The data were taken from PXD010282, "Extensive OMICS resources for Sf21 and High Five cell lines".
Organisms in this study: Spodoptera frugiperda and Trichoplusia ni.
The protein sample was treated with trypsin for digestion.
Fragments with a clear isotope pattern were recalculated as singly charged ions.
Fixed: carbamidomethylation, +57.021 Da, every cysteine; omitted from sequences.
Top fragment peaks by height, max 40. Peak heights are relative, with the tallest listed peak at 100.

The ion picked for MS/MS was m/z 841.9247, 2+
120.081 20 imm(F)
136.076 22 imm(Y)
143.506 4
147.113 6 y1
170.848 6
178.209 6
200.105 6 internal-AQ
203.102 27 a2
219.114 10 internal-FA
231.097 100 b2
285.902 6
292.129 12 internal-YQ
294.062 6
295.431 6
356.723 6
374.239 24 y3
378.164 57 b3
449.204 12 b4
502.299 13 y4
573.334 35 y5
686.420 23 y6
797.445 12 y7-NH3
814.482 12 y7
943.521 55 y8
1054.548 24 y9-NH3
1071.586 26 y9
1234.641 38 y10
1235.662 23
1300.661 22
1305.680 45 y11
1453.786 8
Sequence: TEFAYQEQLAQNLK, probability 99%
Modifications: none | Calculated mass: 1681.8312 Da | Intensity explained: 86% | Bond coverage: 11 of 13 | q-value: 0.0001